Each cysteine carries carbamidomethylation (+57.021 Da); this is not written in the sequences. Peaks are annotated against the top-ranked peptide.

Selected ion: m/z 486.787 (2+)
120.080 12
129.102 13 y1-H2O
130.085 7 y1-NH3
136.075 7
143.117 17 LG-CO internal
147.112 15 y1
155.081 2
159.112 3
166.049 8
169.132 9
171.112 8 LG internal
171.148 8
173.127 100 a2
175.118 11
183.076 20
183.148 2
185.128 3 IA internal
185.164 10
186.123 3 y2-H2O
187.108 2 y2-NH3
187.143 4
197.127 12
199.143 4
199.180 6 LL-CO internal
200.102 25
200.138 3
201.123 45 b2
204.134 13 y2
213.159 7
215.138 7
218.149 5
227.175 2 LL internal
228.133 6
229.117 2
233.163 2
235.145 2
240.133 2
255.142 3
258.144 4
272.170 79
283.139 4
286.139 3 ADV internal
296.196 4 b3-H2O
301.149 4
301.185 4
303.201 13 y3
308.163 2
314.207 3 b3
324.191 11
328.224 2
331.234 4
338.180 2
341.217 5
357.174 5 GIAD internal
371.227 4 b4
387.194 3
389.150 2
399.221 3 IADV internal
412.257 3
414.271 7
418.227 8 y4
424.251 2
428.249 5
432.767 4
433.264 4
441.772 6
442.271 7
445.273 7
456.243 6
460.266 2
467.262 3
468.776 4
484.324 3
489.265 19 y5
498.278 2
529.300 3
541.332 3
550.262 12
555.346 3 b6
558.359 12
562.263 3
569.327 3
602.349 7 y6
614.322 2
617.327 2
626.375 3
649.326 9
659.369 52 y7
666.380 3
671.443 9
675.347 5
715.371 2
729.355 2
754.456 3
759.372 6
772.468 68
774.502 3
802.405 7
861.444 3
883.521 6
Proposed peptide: SLLGIADVGK (prob. 90%)
Modifications: none; Molecular formula: C43H77N11O14; Calculated monoisotopic mass: 971.5651 Da; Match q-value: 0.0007; Protein: Signal recognition particle 14 kDa protein (CELE_F25G6.9, O16928); Position in protein: 1364-1373; Neutral mass: 971.559 Da

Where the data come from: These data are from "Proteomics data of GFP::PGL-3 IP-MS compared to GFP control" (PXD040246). Sample species: Caenorhabditis elegans. Sample conditions: material: embryos; treatment: heat stress (26 °C); extract: GFP-Trap immunoprecipitation. The sample was digested using trypsin. Precursors were fragmented using HCD; instrument: Orbitrap Exploris 480.